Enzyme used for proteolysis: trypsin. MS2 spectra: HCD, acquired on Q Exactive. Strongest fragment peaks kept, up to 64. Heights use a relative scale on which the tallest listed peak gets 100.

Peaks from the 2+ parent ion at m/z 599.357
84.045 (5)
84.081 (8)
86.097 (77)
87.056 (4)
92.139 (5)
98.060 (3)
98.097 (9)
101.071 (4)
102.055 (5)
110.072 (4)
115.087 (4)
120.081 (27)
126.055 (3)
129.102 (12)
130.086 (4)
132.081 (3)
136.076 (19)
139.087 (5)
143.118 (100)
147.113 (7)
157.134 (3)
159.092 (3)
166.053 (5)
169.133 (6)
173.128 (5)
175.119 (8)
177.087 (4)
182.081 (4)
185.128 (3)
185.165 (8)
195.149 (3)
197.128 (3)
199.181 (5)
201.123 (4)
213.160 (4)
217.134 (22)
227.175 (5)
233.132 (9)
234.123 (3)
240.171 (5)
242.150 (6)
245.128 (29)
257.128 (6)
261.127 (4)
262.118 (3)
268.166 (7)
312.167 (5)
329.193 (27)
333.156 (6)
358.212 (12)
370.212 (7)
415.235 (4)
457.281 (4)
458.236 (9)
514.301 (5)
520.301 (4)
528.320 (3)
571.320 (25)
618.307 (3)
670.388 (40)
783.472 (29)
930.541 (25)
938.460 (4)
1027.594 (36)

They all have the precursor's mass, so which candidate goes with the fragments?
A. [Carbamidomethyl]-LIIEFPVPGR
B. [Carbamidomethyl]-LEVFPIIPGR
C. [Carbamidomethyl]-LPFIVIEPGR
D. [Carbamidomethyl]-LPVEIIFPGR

Answer: C ([Carbamidomethyl]-LPFIVIEPGR).

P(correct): 0.85
Assignments:
imm(E-H2O) 84.045
imm(L/I) 86.097
imm(E) 102.055
imm(F) 120.081
a1 143.118
y1 175.119
internal-IV-CO 185.165
internal-IV 213.160
internal-PF-CO 217.134
a2 240.171
internal-PF 245.128
b2 268.166
y3-NH3 312.167
y3 329.193
internal-PFI 358.212
b3 415.235
internal-PFIV 457.281
y4 458.236
y9^2 514.301
b4 528.320
y5 571.320
y6 670.388
y7 783.472
y8 930.541
y9 1027.594